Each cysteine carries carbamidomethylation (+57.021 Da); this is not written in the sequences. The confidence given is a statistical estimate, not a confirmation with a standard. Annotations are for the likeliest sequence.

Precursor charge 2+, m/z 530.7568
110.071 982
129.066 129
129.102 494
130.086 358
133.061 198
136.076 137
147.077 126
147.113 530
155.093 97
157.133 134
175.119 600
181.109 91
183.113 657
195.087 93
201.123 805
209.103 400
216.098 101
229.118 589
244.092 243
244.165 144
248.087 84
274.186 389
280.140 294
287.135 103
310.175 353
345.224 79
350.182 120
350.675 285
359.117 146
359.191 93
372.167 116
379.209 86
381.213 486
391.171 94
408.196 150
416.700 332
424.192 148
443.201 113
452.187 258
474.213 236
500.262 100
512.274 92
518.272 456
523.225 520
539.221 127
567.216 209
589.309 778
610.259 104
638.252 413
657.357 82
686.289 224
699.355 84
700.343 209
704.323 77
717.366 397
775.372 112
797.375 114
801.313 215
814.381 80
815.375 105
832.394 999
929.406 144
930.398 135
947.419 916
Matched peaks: y(1) +K at 147.11; y(2) +Y at 310.18; y(3) +A at 381.21; y(4) +H at 518.27; y(5) +A at 589.31; y(6) +Q at 717.37; y(6)++ at 359.19; y(7) +N(+0.98) at 832.39; y(7)++ at 416.70; y(8) +D at 947.42; y(8)++ at 474.21; b(2) +LD at 229.12; y(1)-H2O at 129.10; y(1)-NH3 at 130.09; y(4)-H2O at 500.26; y(6)-NH3 at 700.34; y(6)-NH3++ at 350.68; y(7)-NH3 at 815.38; y(8)-H2O at 929.41; y(8)-NH3 at 930.40; a(2) at 201.12; internal AH-CO at 181.11; internal AH at 209.10; internal N(+0.98)Q-CO at 216.10; internal N(+0.98)Q at 244.09; internal AHA at 280.14; internal DN(+0.98)Q at 359.12; internal HAY at 372.17; internal QAHA at 408.20; internal AHAY at 443.20; internal N(+0.98)QAH at 452.19; imm. H at 110.07; imm. Y at 136.08
Best candidate: LDN(+0.98)QAHAYK
ID confidence: secure, 99%
Could also be: none close
Modifications: deamidation on N3
Precursor error: +0.5 ppm
Explained intensity: 67%
Bonds covered: 8 of 8
Measured neutral mass: 1059.499 Da
Residues the ladder does not order: none

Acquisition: The proteins underwent trypsin digestion. The mass spectrometer used was Q Exactive, with HCD as the fragmentation method.